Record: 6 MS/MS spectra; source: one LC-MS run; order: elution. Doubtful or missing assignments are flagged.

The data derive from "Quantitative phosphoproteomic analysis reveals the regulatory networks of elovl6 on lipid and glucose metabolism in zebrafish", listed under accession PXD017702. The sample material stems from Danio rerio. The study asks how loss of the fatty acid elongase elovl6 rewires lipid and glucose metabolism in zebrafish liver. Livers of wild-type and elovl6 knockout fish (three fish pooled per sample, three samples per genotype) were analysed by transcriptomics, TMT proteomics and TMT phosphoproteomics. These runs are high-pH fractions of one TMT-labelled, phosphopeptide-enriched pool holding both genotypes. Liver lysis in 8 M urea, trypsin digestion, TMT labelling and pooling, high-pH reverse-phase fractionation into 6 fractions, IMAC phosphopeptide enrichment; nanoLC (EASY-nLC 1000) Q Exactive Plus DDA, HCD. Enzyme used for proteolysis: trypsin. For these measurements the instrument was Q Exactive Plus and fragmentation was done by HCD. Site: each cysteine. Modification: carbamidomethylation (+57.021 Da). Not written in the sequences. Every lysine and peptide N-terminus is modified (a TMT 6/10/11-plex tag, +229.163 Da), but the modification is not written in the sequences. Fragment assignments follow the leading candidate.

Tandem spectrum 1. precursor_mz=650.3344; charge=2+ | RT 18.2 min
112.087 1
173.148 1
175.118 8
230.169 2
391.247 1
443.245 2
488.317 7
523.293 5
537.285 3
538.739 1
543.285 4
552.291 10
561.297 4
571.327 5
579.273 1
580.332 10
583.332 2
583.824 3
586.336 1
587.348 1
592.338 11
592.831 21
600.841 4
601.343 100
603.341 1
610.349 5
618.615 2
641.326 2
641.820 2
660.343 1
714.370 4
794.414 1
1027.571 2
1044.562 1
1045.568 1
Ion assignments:
ion	m/z
y1 +R	175.118
y4 +SLI	488.317
y5 +D	603.341
b3-H3PO4	443.245
b5-H3PO4	714.370
b8-H3PO4	1027.571
precursor-H3PO4++	601.343
precursor-H2O++	641.326
precursor-NH3++	641.820
imm. R-NH3	112.087
cleaved tag	230.169
Call: S[Phospho]GSRDSLIR (about even, 60%); else SGS[Phospho]RDSLIR (about even, 40%)
Organism: Danio rerio
Precursor neutral mass: 1298.654 Da

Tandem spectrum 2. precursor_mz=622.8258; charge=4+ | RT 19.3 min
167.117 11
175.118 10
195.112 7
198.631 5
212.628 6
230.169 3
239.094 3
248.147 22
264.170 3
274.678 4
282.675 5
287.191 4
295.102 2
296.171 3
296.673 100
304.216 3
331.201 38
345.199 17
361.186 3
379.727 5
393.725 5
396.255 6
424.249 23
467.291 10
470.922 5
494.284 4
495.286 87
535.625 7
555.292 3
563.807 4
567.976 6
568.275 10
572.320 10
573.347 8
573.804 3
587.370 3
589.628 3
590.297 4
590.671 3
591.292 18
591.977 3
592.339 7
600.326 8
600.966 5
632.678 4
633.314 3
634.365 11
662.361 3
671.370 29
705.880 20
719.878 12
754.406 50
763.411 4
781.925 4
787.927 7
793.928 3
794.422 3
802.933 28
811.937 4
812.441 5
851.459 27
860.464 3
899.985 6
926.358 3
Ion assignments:
ion	m/z
y1 +R	175.118
y6	634.365
y11++	572.320
y13++ +PT	671.370
b1 +G	287.191
b2 +H	424.249
b2++	212.628
b3 +A	495.286
b3++	248.147
b4 +P	592.339
b4++	296.673
b5++ +P	345.199
b6++ +P	393.725
y11-NH3++	563.807
y13-H2O++	662.361
y14-H3PO4++	705.880
y15-H3PO4++	754.406
y16-H3PO4++	802.933
y17-H3PO4++	851.459
y18-H3PO4++	899.985
a2	396.255
a3	467.291
int. PP-CO	167.117
int. PP	195.112
cleaved tag	230.169
Call: GHAPPPPPS[Phospho]PTPQAGRPPPPAR (highly likely, 95%); else GHAPPPPPSPT[Phospho]PQAGRPPPPAR (less likely, 5%)
Modifications: phosphorylation on S9
Precursor error: +0.1 ppm
Organism: Danio rerio
Precursor neutral mass: 2487.274 Da

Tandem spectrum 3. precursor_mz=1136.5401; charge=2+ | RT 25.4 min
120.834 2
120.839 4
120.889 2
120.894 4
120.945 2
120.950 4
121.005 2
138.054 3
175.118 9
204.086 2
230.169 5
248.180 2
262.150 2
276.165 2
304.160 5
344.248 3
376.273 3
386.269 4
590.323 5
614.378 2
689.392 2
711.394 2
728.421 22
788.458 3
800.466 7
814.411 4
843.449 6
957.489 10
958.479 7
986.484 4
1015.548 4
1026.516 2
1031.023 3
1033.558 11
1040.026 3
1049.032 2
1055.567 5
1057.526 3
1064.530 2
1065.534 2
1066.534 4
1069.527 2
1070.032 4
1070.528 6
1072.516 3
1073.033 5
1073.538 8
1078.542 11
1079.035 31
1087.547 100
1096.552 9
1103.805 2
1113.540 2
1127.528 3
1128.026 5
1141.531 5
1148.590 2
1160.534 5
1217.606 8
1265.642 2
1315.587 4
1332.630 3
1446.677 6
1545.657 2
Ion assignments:
ion	m/z
y1 +R	175.118
y2 +T	276.165
y6	590.323
y7 +V	689.392
y8 +V	788.458
y11 +ASS	1033.558
y12 +D	1148.590
y13 +S[Phospho]	1315.587
b1 +R	386.269
b4 +LND	728.421
b6 +ND	957.489
y11-H2O	1015.548
y13-H3PO4	1217.606
y14-H3PO4	1332.630
y15-H3PO4	1446.677
b4-NH3	711.394
b7-H3PO4	1026.516
b8-H3PO4	1141.531
precursor-H3PO4++	1087.547
precursor-H2O++	1127.528
precursor-NH3++	1128.026
cleaved tag	230.169
Call: RLNDNDS[Phospho]DASSVVGGTVTR (almost certain, 98%)
Modifications: phosphorylation on S7
Precursor error: -1.7 ppm
Organism: Danio rerio
Precursor neutral mass: 2271.066 Da

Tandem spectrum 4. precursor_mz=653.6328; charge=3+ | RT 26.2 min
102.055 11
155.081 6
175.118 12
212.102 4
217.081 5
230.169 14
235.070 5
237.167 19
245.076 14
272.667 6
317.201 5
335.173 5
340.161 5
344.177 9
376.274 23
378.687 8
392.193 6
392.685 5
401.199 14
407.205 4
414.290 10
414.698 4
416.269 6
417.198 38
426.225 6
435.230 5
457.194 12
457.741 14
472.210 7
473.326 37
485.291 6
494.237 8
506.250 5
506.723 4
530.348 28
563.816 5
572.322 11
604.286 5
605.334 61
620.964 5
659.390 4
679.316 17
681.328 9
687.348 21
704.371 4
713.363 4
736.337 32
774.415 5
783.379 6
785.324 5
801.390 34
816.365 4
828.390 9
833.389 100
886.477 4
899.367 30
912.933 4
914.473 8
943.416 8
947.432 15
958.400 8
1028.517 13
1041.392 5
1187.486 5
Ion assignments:
ion	m/z
y1 +R	175.118
y3 +MT	407.205
y4 +S	494.237
y6 +GQ	679.316
y6++	340.161
y7 +G	736.337
y8 +P	833.389
y8++	417.198
y9 +N	947.432
b1 +S	317.201
b2 +V	416.269
b5 +S[Phospho]SD	785.324
b6 +N	899.367
y5-H2O	604.286
y8-NH3	816.365
b3-H3PO4	485.291
b4-H3PO4	572.322
b5-H3PO4	687.348
b6-H3PO4	801.390
b7-H3PO4	914.473
b8-H3PO4	1028.517
int. PG	155.081
int. NP	212.102
cleaved tag	230.169
Call: SVS[Phospho]SDNLNPGGQSMTR (more likely than not, 80%); else SVSS[Phospho]DNLNPGGQSMTR (less likely, 20%)
Organism: Danio rerio
Precursor neutral mass: 1957.877 Da

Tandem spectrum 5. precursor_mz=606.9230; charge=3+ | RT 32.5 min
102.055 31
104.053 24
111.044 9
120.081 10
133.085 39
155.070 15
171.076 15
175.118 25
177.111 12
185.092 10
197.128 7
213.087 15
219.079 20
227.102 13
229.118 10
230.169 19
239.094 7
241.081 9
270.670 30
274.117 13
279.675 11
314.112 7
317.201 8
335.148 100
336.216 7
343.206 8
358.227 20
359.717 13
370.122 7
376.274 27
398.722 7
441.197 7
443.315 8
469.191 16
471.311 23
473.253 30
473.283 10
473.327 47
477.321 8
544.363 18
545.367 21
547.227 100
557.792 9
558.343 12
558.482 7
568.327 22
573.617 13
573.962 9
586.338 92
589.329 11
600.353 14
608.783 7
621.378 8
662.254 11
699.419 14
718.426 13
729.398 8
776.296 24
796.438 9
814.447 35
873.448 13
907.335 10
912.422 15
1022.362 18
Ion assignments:
ion	m/z
y1 +R	175.118
y2 +C	335.148
y4 +PD	547.227
y4++	274.117
y5 +D	662.254
y6 +N	776.296
y7 +M	907.335
y8 +D	1022.362
b1 +S	317.201
b6	912.422
b3-H3PO4	473.253
b4-H3PO4	586.338
b5-H3PO4	699.419
b6-H3PO4	814.447
int. DP-CO	185.092
int. DP	213.087
int. ID	229.118
imm. M	104.053
cleaved tag	230.169
Call: SSS[Phospho]LIDMNDPDCR (more likely than not, 65%); else SS[Phospho]SLIDMNDPDCR (less likely, 35%)
Organism: Danio rerio
Precursor neutral mass: 1817.747 Da

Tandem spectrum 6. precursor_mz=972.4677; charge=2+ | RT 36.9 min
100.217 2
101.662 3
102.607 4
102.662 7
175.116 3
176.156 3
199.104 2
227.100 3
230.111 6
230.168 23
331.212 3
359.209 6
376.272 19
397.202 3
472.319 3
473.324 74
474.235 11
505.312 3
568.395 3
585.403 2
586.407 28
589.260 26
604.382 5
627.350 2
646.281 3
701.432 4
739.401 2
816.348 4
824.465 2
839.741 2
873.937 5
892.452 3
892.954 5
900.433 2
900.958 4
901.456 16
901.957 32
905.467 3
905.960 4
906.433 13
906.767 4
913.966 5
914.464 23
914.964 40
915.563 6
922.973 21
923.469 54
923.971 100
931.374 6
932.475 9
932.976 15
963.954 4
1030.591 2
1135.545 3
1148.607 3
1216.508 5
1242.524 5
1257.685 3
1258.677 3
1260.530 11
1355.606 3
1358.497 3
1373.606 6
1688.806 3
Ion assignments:
ion	m/z
y1 +K	376.272
y2 +P	473.324
y3 +I	586.407
y4 +D	701.432
y6 +TI	915.563
y7 +D	1030.591
b1 +E	359.209
b2 +D	474.235
b3 +D	589.260
b4 +G	646.281
b10	1358.497
y3-H2O	568.395
y10-H3PO4	1257.685
b6-H3PO4	816.348
b7-H3PO4	931.374
b10-H3PO4	1260.530
b11-H3PO4	1373.606
a1	331.212
precursor-H3PO4++	923.469
cleaved tag	230.168
precursor-H3PO4++ iso1	923.971
y10-H3PO4 iso1	1258.677
Call: EDDGTS[Phospho]DTIDIPK (about even, 60%); else EDDGT[Phospho]SDTIDIPK (about even, 40%)
Organism: Danio rerio
Precursor neutral mass: 1942.921 Da